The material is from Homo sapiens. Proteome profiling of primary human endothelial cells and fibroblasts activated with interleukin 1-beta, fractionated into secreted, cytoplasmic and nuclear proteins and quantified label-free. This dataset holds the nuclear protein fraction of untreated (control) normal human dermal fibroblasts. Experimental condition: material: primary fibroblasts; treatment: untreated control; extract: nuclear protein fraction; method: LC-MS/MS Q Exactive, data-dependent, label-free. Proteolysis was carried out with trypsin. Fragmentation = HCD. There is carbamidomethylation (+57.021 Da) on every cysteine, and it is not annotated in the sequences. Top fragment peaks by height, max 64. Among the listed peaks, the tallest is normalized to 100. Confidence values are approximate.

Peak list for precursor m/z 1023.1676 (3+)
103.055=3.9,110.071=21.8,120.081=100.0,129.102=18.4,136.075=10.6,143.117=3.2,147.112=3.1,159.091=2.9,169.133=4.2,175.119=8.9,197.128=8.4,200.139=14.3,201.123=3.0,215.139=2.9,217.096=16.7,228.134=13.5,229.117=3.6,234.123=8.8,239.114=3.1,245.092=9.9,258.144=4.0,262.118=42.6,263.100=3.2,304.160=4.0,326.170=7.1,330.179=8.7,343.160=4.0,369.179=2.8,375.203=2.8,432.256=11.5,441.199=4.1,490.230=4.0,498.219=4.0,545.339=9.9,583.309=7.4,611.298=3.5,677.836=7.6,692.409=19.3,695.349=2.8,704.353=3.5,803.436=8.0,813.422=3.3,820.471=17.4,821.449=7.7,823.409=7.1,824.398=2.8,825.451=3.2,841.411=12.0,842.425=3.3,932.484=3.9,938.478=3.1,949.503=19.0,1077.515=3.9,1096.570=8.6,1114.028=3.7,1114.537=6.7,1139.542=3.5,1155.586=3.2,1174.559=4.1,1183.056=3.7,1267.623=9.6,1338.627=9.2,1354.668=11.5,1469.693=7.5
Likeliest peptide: FNLDLTHPVEDGIFDSGNFEQFLREK
Chance of being right: 99%
Mods: none
Mass error: +2.8 ppm
Backbone bonds with an ion: 17 of 25
Taxon: Homo sapiens
Order not shown by the fragments: F1-N2, L5-T6, V9-G12, I13-F14, G17-N18, R24-E25
Ion assignments:
mz,ion
147.112,y1+
432.256,y3+
545.339,y4+
692.409,y5+
820.471,y6+
949.503,y7+
1096.570,y8+
1267.623,y10+
1354.668,y11+
677.836,y11++
1469.693,y12+
1114.028,y19++
262.118,b2+
375.203,b3+
490.230,b4+
704.353,b6+
841.411,b7+
938.478,b8+
1338.627,b12+
129.102,y1-H2O+
258.144,y2-H2O+
803.436,y6-NH3+
932.484,y7-NH3+
245.092,b2-NH3+
823.409,b7-H2O+
824.398,b7-NH3+
234.123,a2+
813.422,a7+
169.133,int PV-CO
197.128,int PV
200.139,int NL-CO
201.123,int LD-CO
215.139,int LT
228.134,int NL
229.117,int LD
239.114,int TH
263.100,int FD
326.170,int PVE
343.160,int NLD
441.199,int PVED
498.219,int PVEDG
611.298,int PVEDGI
110.071,H immonium
120.081,F immonium
1114.537,y19++ M+1